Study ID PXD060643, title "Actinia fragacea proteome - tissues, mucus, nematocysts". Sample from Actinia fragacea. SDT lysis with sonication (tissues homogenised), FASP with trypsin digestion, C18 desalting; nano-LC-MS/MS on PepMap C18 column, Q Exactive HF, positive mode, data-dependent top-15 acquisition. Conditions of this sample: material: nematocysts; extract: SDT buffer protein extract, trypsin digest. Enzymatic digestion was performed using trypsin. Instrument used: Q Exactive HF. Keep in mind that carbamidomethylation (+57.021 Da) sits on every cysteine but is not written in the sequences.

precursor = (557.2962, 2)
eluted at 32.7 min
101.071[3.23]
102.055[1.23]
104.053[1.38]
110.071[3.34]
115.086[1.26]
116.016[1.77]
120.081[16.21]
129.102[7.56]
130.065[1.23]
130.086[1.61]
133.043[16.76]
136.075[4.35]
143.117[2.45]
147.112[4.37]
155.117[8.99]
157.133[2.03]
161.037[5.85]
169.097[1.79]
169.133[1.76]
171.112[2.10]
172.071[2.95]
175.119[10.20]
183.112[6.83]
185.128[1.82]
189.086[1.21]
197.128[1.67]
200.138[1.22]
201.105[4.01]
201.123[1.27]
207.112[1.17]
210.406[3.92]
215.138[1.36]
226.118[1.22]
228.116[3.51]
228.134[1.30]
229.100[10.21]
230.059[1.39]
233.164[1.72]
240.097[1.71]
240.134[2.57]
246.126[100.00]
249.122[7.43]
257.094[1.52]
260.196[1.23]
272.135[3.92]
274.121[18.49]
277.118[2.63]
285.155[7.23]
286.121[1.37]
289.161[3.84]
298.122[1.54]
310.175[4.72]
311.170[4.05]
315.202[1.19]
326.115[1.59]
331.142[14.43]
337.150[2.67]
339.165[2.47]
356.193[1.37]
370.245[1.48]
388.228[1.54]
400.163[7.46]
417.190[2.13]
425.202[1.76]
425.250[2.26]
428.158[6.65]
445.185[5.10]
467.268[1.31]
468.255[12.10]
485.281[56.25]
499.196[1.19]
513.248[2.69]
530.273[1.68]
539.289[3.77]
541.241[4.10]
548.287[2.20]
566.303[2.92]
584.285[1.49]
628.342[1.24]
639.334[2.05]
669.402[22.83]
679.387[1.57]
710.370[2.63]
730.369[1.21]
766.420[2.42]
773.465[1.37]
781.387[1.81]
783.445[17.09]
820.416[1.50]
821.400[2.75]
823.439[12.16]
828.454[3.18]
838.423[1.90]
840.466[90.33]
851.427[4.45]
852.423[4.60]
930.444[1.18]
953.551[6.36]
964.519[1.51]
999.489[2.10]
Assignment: CLGNLAPVNR
How sure: secure
PTMs: only the fixed ones
Chemical formula: C46H80N16O14S
Matched intensity: 70%
Cleavages seen: 8 of 9
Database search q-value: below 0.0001
Measured neutral mass: 1112.578 Da
Interpreted peaks: 133.043: a_1 | 143.117: internal LG-CO | 157.133: internal LA-CO | 169.097: internal AP | 169.133: internal PV-CO | 171.112: internal LG | 172.071: internal GN | 175.119: y_1 | 185.128: internal LA | 197.128: internal PV | 200.138: internal NL-CO | 228.134: internal NL | 246.126: a_2 | 272.135: y_2-NH3 | 274.121: b_2 | 285.155: internal LGN | 289.161: y_2 | 311.170: internal PVN | 331.142: b_3 | 356.193: internal GNLA | 388.228: y_3 | 417.190: a_4 | 428.158: b_4-NH3 | 445.185: b_4 | 467.268: y_4-H2O | 468.255: y_4-NH3 | 485.281: y_4 | 539.289: y_5-NH3 | 541.241: b_5-NH3 | 548.287: precursor-H2O(2+) | 669.402: y_6 | 766.420: y_7-NH3 | 783.445: y_7 | 823.439: y_8-NH3 | 840.466: y_8 | 953.551: y_9